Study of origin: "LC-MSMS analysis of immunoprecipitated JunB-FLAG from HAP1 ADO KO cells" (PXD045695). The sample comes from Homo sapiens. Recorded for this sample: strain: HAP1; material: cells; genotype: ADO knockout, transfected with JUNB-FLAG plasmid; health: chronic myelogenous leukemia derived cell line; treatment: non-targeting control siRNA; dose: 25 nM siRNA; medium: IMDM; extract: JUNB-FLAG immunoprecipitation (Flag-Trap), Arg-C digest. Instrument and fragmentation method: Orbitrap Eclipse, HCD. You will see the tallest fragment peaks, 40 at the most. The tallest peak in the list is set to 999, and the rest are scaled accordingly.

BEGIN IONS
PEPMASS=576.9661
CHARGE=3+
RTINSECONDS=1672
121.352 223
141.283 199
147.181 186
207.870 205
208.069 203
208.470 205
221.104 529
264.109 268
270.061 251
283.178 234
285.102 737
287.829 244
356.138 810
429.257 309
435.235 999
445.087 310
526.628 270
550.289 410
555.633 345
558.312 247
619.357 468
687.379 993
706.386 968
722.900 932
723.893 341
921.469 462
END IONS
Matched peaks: 435.235 y3 | 619.357 y5 | 706.386 y6 | 921.469 y8 | 687.379 y13^2 | 722.900 y14^2 | 285.102 b2 | 356.138 b3 | 221.104 b2-CH4SO | 555.633 parent-CH4SO^3 | 283.178 PGK internal
Hits:
* M(ox)HAPGKGLSQSALPYR (prob. 0.90)
Calculated monoisotopic mass: 1727.8777 Da | Precursor error: -0.7 ppm | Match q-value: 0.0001 | Source protein: Small ribosomal subunit protein uS15 (RPS13, P62277) | Measured neutral mass: 1727.876 Da